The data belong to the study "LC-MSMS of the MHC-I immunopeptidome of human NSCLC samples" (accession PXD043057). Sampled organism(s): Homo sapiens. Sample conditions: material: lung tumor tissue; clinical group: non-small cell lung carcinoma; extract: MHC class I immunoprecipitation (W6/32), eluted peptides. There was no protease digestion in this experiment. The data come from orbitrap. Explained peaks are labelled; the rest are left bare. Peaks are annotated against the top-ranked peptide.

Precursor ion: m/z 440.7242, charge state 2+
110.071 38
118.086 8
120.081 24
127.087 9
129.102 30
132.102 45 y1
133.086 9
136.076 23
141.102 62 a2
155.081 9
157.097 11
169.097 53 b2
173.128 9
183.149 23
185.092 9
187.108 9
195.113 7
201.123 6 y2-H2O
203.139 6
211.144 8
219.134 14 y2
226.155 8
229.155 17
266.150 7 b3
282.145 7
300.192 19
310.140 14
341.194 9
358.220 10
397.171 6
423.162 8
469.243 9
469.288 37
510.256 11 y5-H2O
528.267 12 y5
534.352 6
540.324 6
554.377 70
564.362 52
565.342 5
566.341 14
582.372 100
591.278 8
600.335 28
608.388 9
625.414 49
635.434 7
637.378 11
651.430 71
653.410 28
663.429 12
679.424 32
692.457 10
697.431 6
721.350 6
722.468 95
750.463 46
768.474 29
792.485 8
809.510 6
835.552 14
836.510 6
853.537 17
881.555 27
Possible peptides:
1. APPSPPDSL: 0.99
Mods: none; Molecular formula: C39H61N9O14; Theoretical neutral mass: 879.4338 Da; Matched intensity: 15%; Bond coverage: 5 of 8; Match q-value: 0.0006; Source protein: mRNA decay activator protein ZFP36L2 (ZFP36L2, P47974); Protein's organism: Homo sapiens; Measured neutral mass: 879.434 Da